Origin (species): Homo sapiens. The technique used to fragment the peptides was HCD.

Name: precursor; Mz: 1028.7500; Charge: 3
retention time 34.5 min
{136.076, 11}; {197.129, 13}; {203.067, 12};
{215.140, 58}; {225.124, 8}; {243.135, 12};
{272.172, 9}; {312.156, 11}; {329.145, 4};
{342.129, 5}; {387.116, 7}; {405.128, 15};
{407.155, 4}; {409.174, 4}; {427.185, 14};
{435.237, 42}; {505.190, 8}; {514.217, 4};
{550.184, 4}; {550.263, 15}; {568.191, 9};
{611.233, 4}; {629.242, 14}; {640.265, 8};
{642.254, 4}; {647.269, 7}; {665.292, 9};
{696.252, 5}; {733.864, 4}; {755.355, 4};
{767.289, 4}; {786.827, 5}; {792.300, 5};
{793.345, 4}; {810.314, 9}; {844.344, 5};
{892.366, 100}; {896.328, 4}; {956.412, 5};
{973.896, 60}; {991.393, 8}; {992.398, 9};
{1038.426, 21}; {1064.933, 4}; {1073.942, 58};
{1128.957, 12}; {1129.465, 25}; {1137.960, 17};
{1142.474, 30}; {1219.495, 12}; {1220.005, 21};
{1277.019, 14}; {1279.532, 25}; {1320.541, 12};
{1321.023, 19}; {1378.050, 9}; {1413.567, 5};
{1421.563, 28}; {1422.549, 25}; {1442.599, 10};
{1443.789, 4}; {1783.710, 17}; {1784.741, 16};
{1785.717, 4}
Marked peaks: [(272.172, "y2"), (435.237, "y3"), (550.263, "y4"), (665.292, "y5"), (793.345, "y6"), (956.412, "y7"), (1142.474, "y9"), (1279.532, "y10"), (640.265, "y10(2+)"), (1442.599, "y11"), (1783.710, "y14"), (892.366, "y14(2+)"), (973.896, "y15(2+)"), (1038.426, "y16(2+)"), (1073.942, "y17(2+)"), (1137.960, "y18(2+)"), (1219.495, "y19(2+)"), (1277.019, "y20(2+)"), (1320.541, "y21(2+)"), (1378.050, "y22(2+)"), (1421.563, "y23(2+)"), (243.135, "b2"), (810.314, "b7"), (1064.933, "b18(2+)"), (647.269, "y5-18"), (1128.957, "y18-18(2+)"), (1129.465, "y18-17(2+)"), (225.124, "b2-18"), (312.156, "b3-18"), (427.185, "b4-18"), (514.217, "b5-18"), (629.242, "b6-18"), (792.300, "b7-18"), (991.393, "b9-18"), (992.398, "b9-17"), (215.140, "a2"), (203.067, "int(SD)"), (329.145, "int(QAE)"), (342.129, "int(PDE)"), (405.128, "int(SDSD)"), (407.155, "int(DYQ)"), (505.190, "int(EYPD)"), (642.254, "int(PDEYH)"), (136.076, "Y immonium"), (1220.005, "y19(2+)+i")]
Putative peptide: EISDSDYQAEYPDEYHGEYQDDYPR - 99%
Mods: none
Calculated mass: 3083.2217 Da
Error: +2.1 ppm
Cleavages seen: 19 of 24
Protein: Calponin-3 (CNN3, Q15417)
Residues: 294-318
Measured neutral mass: 3083.228 Da
Order taken from the database: E1-I2, P12-E14, G17-E18, P24-R25